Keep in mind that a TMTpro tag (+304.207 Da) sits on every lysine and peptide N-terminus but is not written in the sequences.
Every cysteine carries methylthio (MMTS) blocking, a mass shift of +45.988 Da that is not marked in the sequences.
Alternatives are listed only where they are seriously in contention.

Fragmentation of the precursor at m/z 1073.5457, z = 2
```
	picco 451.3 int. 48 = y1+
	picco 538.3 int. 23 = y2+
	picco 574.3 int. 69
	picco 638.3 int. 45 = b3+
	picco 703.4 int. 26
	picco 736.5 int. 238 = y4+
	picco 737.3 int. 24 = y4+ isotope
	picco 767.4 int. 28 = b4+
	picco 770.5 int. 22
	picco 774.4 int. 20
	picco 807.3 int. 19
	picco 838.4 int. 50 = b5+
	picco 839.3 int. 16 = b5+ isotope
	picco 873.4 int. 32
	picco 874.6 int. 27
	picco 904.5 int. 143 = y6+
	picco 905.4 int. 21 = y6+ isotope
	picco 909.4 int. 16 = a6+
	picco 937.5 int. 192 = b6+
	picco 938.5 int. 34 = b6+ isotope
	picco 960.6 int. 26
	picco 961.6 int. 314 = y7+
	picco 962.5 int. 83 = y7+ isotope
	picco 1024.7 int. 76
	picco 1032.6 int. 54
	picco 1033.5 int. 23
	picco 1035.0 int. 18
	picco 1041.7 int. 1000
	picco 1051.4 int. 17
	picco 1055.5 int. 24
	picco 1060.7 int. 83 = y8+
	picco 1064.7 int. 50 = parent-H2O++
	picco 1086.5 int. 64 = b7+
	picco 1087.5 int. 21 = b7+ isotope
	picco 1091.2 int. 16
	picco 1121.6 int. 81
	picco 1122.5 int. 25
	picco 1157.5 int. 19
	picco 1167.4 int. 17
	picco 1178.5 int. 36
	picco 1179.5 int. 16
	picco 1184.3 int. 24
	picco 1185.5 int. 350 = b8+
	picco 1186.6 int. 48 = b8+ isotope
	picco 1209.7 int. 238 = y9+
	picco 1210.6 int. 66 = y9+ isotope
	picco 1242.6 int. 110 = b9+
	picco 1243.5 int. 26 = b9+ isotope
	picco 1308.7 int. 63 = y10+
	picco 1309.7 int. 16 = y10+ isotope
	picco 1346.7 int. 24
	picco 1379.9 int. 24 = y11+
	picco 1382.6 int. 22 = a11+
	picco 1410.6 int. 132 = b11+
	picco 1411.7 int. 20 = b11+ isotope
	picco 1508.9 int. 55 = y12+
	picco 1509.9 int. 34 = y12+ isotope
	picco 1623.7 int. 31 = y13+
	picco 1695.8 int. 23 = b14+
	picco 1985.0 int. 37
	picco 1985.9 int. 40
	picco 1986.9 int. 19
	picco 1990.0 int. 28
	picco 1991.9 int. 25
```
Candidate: M[+15.9949]ADEAVCVGPAPTSK - 0.99
Calculated monoisotopic mass: 2145.0765 Da
Precursor mass error: +0.1 ppm
Cleavages seen: 11 of 14
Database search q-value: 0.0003
Protein's organism: Homo sapiens
Observed mass: 2145.077 Da
Residues whose order the peaks leave open: M1-A2, P10-A11, P12-T13

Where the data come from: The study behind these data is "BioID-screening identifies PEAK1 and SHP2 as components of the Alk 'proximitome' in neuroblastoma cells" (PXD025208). Organism: Homo sapiens. Sample details: strain: neuroblastoma cell line expressing inducible ALK-BirA*; material: cells; extract: streptavidin pull-down of biotinylated proteins. Digestion of the proteins employed trypsin. The fragmentation method was CID, and the measurements were made on Orbitrap Fusion Lumos. Fragment m/z values are accurate only to about 0.5.